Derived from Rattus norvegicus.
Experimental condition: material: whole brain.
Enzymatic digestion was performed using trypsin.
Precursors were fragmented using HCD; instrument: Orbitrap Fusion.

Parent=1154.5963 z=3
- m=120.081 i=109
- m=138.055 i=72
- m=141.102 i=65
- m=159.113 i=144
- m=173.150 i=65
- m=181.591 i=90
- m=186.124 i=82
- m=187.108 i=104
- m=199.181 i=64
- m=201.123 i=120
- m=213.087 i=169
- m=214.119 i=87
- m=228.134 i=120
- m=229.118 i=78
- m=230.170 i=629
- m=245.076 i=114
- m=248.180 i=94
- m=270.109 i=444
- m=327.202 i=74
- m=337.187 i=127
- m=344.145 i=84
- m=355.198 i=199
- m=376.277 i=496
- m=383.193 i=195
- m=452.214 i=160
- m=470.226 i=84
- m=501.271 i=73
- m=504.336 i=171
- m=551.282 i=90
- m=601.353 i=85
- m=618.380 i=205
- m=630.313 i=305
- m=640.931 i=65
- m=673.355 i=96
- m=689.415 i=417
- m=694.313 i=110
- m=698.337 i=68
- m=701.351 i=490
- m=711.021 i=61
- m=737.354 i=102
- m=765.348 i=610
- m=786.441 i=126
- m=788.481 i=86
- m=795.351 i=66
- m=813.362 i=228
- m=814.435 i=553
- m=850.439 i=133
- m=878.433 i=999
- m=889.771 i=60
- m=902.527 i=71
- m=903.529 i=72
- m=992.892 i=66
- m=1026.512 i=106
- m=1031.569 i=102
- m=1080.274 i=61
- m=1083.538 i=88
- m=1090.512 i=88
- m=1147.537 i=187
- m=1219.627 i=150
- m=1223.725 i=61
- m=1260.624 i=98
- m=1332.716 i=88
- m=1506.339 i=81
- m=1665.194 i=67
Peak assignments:
  376.277 y1 +K[TMT6plex]
  504.336 y2 +Q
  618.380 y3 +N
  689.415 y4 +A
  788.481 y5 +V
  902.527 y6 +N
  1031.569 y7 +E
  1219.627 y9 +GM
  1332.716 y10 +L
  694.313 b4
  765.348 b5 +A
  878.433 b6 +L
  1090.512 b8 +PD
  1147.537 b9 +G
  1260.624 b10 +L
  601.353 y3-NH3
  501.271 b3-CH4SO
  630.313 b4-CH4SO
  701.351 b5-CH4SO
  814.435 b6-CH4SO
  1026.512 b8-CH4SO
  1083.538 b9-CH4SO
  737.354 a5
  850.439 a6
  270.109 int. PDG
  327.202 int. LNV
  344.145 int. VED
  383.193 int. LPDG
  470.226 int. PDGLS
  230.170 tag ion
  903.529 y6+i
Assignment: [TMT6plex]-GMM[Oxidation]EALPDGLSVEDILNVLGMENVANQK[TMT6plex], 55% or [TMT6plex]-GM[Oxidation]MEALPDGLSVEDILNVLGMENVANQK[TMT6plex], 45%
Neutral mass: 3460.767 Da